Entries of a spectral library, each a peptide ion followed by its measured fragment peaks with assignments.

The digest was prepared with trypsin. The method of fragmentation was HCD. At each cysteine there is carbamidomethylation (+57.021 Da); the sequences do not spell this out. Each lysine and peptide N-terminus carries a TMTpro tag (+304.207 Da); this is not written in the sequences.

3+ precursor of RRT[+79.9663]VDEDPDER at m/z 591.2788
(175.1179 15) [y1]
(178.2659 2)
(225.0415 3)
(230.1687 2)
(239.0935 5)
(286.1490 5) [y2-H2O]
(287.1334 2) [y2-NH3]
(288.1991 4)
(299.0599 5)
(304.1596 100) [y2]
(309.2101 4) [b2^2]
(321.2072 20)
(323.2235 3)
(335.2227 21)
(350.7281 9) [b3-H3PO4^2]
(353.0517 4)
(359.1551 2)
(408.7755 3)
(456.2056 3)
(457.7748 9) [b5-H3PO4^2]
(466.7805 14)
(498.2267 4) [y4-H2O]
(506.7629 9) [b5^2]
(516.2382 49) [y4]
(530.8104 3)
(538.9440 3)
(543.8154 3)
(544.2803 3)
(544.9470 4)
(549.2842 3)
(550.6152 2)
(552.6150 3)
(552.9450 22)
(558.6193 99) [precursor-H3PO4^3]
(559.2794 2)
(564.6227 8)
(570.8050 5)
(571.2967 9)
(579.8098 44) [b7-H3PO4^2]
(585.6024 4) [precursor-NH3^3]
(588.8150 20)
(628.7977 25) [b7^2]
(636.8492 12)
(649.8577 4)
(664.8419 3)
(677.3356 11)
(685.8485 50) [b9-H3PO4^2]
(694.8538 9)
(698.0029 2)
(734.8361 10) [b9^2]
(741.8566 3)
(750.8541 3)
(759.3740 4)
(759.8659 4)
(760.3082 4) [y6]
(760.3635 5)
(774.3618 3)
(808.8519 3)
(875.3342 3) [y7]
(974.3998 3) [y8]
(990.7767 2)
(1029.4753 3)
(1057.4364 4) [y9-H3PO4]
(1291.1810 2)
Conf.: 0.99